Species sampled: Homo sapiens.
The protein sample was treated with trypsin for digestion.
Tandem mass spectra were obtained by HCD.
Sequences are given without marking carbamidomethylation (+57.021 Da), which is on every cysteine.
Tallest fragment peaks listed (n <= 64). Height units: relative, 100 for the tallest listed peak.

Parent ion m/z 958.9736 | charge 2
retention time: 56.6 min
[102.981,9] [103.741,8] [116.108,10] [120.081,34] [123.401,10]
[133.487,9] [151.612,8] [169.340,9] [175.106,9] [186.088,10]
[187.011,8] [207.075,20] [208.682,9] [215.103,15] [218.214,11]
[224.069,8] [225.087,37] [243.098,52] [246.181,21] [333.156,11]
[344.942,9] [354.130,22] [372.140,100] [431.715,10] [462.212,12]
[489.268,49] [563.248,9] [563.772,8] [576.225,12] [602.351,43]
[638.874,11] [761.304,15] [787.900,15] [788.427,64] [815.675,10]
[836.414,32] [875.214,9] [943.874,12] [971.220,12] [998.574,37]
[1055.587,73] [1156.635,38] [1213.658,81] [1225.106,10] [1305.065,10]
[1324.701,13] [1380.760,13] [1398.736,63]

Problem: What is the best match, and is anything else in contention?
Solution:
  (+42.01)-EAEFGQGTGPIWLNEVK [0.99]

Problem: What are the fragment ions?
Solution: 120.081: Imm-F, 186.088: int(GQ), 215.103: a2, 225.087: b2-H2O, 243.098: b2, 246.181: y2, 333.156: int(FGQ), 354.130: b3-H2O, 372.140: b3, 489.268: y4, 576.225: b5, 602.351: y5, 761.304: b7, 788.427: y6, 998.574: y8, 1055.587: y9, 1156.635: y10, 1213.658: y11, 1324.701: y12-NH3, 1398.736: y13

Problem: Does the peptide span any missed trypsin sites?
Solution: No site was missed.

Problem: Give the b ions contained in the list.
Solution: b2, b3, b5 and b7.